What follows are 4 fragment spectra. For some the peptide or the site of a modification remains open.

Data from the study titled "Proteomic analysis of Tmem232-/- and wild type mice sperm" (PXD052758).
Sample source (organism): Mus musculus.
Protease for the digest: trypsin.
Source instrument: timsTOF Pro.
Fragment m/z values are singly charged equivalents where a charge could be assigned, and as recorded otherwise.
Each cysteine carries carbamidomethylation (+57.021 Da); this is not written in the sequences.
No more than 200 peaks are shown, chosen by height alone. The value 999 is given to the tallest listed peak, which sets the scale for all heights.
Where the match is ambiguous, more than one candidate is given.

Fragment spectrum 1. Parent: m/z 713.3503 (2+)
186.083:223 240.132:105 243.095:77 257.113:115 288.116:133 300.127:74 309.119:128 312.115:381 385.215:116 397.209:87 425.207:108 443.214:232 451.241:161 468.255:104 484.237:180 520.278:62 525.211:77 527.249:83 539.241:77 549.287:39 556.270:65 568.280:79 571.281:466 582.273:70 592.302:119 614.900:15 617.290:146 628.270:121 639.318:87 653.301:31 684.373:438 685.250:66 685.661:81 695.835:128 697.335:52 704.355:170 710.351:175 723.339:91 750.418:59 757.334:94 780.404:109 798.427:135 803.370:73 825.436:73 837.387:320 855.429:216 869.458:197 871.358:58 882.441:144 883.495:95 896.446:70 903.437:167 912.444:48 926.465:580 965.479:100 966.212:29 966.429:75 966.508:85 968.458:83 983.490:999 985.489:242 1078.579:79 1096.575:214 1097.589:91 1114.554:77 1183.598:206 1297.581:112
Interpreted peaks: none
Possible identities: unidentified

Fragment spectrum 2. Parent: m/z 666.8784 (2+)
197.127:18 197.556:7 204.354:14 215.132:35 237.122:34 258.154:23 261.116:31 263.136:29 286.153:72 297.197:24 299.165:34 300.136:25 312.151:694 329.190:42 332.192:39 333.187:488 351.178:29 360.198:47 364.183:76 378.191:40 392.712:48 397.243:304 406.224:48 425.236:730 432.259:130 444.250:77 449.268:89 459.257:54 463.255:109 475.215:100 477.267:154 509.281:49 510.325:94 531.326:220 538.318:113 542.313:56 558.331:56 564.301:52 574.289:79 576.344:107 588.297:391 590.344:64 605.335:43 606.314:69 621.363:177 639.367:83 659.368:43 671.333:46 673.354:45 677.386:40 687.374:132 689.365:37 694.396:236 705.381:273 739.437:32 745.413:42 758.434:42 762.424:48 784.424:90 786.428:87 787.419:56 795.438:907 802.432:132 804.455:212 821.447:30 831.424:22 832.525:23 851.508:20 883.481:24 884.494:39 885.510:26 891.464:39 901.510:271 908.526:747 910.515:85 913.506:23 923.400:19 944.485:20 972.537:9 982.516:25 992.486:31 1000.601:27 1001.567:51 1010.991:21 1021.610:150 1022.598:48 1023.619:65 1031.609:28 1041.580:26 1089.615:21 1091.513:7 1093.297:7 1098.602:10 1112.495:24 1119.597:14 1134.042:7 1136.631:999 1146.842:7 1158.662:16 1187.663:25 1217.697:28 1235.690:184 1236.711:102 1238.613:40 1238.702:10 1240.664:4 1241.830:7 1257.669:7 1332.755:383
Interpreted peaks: y2+ (333.187); y3+ (432.259); y4+ (531.326); y5+ (694.396); y6+ (795.438); y7+ (908.526); y8+ (1021.610); y9+ (1136.631); y10+ (1235.690); b2+ (197.127); b3+ (312.151); b4+ (425.236); b5+ (538.318); b6+ (639.367); b7+ (802.432); b8+ (901.510); y9-NH3+ (1119.597); y10-H2O+ (1217.697); b6-H2O+ (621.363); b7-H2O+ (784.424); b8-H2O+ (883.481); a4+ (397.243); a5+ (510.325); p+ (1332.755); YV internal (263.136); VW internal (286.153); TYV internal (364.183); TYVV internal (463.255); LTYV internal (477.267)
Possible identities:
1) PVDILTYVVWK | confident

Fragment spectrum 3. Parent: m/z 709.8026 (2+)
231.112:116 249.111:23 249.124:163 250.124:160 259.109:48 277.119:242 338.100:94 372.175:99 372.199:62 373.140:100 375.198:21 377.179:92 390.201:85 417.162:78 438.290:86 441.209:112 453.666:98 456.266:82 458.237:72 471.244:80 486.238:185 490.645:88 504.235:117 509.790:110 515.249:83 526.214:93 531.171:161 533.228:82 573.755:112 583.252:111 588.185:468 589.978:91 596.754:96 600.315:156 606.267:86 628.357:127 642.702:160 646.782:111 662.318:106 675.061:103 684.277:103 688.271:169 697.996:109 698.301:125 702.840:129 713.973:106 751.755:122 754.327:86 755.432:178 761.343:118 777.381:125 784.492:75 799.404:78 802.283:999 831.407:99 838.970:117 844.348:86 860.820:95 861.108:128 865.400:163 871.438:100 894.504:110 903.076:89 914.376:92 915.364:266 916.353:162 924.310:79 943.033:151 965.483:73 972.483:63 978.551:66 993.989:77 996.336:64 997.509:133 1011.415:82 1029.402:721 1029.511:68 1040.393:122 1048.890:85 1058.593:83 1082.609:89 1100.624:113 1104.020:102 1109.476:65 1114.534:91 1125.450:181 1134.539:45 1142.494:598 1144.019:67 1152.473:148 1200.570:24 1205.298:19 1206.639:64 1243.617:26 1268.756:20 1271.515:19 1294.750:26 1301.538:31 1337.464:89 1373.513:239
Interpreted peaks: y6+ (531.171); y7+ (588.185); y9+ (802.283); y10+ (915.364); y11+ (1029.402); y12+ (1142.494); b2+ (277.119); b3+ (390.201); b4+ (504.235); b7+ (831.407); y11-H2O+ (1011.415); y12-NH3+ (1125.450); b2-H2O+ (259.109); b3-H2O+ (372.199); b4-H2O+ (486.238); b5-NH3+ (600.315); a2+ (249.124)
Possible identities:
1) EFLNIDVGGSSSGD with a sodium ion in place of a proton (+21.982 Da); the site is not settled | unlikely

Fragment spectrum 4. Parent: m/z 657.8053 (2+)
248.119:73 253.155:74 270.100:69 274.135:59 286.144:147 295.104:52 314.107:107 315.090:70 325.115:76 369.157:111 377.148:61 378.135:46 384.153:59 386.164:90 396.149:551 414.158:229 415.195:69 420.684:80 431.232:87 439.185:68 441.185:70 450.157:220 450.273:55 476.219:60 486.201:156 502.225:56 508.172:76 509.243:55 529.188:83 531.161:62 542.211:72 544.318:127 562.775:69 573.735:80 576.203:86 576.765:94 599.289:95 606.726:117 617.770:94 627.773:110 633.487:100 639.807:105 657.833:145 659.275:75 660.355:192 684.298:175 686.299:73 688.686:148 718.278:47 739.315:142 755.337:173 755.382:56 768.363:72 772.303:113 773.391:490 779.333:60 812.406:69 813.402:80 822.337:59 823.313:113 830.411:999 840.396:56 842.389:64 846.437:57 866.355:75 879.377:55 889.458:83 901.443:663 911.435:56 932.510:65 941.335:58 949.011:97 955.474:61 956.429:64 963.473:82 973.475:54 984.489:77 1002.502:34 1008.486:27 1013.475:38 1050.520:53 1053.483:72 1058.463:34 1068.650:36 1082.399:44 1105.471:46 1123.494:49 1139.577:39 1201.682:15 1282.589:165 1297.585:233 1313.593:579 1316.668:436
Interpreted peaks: y3+ (431.232); y4+ (544.318); y6+ (773.391); y7+ (830.411); y8+ (901.443); y9+ (1002.502); b4+ (414.158); b6+ (542.211); y6-H2O+ (755.382); y7-H2O+ (812.406); y7-NH3+ (813.402); y9-H2O+ (984.489); b3-H2O+ (295.104); b4-H2O+ (396.149); b9-H2O+ (866.355); a4+ (386.164)
Possible identities:
1) ES(-18.01)NTAGNDIFHK | possible
2) E(-18.01)SNTAGNDIFHK | unlikely
3) ESNT(-18.01)AGNDIFHK | unlikely
Too few site-determining ions to place the modification firmly.